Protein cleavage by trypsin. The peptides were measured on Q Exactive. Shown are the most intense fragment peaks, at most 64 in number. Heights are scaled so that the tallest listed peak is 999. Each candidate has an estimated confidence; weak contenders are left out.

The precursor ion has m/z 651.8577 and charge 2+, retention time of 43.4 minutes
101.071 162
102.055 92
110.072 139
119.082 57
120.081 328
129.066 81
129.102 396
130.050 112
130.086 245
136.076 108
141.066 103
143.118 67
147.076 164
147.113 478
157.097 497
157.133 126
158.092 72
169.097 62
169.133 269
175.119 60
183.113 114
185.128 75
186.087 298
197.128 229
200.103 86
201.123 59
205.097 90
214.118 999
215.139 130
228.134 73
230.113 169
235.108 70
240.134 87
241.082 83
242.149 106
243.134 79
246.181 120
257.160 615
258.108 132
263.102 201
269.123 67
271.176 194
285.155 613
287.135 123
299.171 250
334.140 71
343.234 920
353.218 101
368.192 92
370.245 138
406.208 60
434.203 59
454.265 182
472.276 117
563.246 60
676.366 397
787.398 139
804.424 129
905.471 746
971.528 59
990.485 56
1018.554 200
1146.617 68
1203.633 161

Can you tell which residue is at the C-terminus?
Lysine [K].

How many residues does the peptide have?
The peptide has 13 residues.

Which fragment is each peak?
101.071 (Q immonium) | 102.055 (E immonium) | 120.081 (F immonium) | 129.066 (GA internal) | 129.102 (a2) | 130.086 (y1-NH3) | 147.113 (y1) | 157.097 (b2) | 157.133 (AI-CO internal) | 158.092 (QG-CO internal) | 169.133 (PV-CO internal) | 185.128 (AI internal) | 186.087 (QG internal) | 197.128 (PV internal) | 205.097 (GF internal) | 214.118 (b3) | 215.139 (IT internal) | 230.113 (TQ internal) | 242.149 (GAI internal) | 246.181 (y2) | 257.160 (a4) | 269.123 (TQG-H2O internal) | 285.155 (b4) | 287.135 (TQG internal) | 299.171 (GGAI internal) | 334.140 (GFE internal) | 343.234 (y3) | 434.203 (TQGF internal) | 454.265 (y4-H2O) | 472.276 (y4) | 676.366 (y6) | 787.398 (y7-NH3) | 804.424 (y7) | 905.471 (y8) | 1018.554 (y9) | 1146.617 (y11) | 1203.633 (y12)

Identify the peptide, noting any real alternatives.
VGGAITQGFEPVK (confidence 99%)

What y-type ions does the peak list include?
y1, y2, y3, y4, y6, y7, y8, y9, y11 and y12.

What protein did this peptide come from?
1-deoxy-D-xylulose-5-phosphate synthase (dxs, Q8GAA0), residues 215 to 227; number of other genes with the same peptide: 1.

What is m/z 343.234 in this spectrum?
At m/z 343.234: y3, corresponding to the last 3 residues (PVK), charge 1+.

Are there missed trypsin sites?
Missed cleavages: none.